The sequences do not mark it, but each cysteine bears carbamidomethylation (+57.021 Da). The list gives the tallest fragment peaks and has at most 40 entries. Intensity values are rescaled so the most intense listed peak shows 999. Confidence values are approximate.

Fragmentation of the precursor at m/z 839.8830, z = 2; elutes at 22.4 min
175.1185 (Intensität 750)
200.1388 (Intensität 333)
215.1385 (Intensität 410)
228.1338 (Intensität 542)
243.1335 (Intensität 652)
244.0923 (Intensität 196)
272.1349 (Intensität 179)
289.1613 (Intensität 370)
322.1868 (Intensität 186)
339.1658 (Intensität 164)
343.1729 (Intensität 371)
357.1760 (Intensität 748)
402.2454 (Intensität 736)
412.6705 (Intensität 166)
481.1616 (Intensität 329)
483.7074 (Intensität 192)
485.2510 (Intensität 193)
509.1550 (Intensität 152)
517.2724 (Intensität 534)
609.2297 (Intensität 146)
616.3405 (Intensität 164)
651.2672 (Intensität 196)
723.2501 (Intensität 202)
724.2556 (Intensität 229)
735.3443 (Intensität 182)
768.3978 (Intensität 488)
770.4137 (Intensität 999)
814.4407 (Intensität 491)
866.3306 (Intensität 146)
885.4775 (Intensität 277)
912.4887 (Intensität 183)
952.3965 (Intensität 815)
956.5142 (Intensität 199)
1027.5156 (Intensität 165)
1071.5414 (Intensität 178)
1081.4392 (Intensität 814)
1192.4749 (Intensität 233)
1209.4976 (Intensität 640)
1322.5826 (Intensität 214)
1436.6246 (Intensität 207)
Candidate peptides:
* LNVEVDAAPTVDLNR plus an iron(III) ion in place of three protons (+52.911 Da), site not determined - 90%
Fragment ions:
175.1185: y1
200.1388: a2
228.1338: b2
272.1349: y2-NH3
289.1613: y2
402.2454: y3
481.1616: a4
509.1550: b4
517.2724: y4
616.3405: y5
723.2501: b6
814.4407: y7
885.4775: y8
956.5142: y9
1071.5414: y10
Probable second peptide in the scan: IENLQEGCSYYFR, 2+, precursor 839.88. Ions: b2 243.1335, y2 322.1868, b3 357.1760, y3 485.2510, y5 735.3443, y7 952.3965, y8 1081.4392, y9 1209.4976, y10 1322.5826, y11 1436.6246

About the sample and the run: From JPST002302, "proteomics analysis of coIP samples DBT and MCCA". The sample comes from Mus musculus. The sample: treatment: anti-MCCA antibody pull-down. Protein cleavage by trypsin. Recorded with HCD fragmentation (instrument: Q Exactive).